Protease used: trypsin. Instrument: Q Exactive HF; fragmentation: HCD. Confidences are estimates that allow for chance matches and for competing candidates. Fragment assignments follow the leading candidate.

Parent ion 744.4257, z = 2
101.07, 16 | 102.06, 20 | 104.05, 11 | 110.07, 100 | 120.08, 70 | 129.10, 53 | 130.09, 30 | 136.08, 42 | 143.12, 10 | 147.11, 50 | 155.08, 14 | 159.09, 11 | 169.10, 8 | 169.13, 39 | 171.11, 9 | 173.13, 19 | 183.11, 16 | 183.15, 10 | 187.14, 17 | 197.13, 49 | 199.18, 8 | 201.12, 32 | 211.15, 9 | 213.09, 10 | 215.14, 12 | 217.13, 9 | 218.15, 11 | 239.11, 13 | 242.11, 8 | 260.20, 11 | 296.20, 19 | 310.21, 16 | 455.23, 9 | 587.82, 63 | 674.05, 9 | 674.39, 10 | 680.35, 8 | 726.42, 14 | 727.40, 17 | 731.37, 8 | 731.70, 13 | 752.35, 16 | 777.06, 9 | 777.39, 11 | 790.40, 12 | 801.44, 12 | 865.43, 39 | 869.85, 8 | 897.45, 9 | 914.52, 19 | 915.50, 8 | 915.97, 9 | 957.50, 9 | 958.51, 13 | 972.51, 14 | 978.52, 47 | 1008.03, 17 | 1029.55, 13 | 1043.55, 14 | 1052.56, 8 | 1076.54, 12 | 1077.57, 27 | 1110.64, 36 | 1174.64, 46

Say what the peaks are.
- y10++, 587.82
- y1-H2O, 129.10
- y1, 147.11
- y8, 978.52
- y10, 1174.64
- y7, 865.43
- y10-CH4SO, 1110.64
- b2, 201.12
- y1-NH3, 130.09
- imm. E, 102.06
- y8-CH4SO, 914.52
- b3-H2O, 296.20
- a2, 173.13
- internal LPV, 310.21
- y6, 752.35
- b2-H2O, 183.11
- y7-CH4SO, 801.44
- y2, 260.20
- imm. M, 104.05

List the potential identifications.
1. ISLPVILM[Oxidation]DETLK, firm, 99%

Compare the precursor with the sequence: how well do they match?
+3.5 ppm, based on a calculated m/z of 744.4231.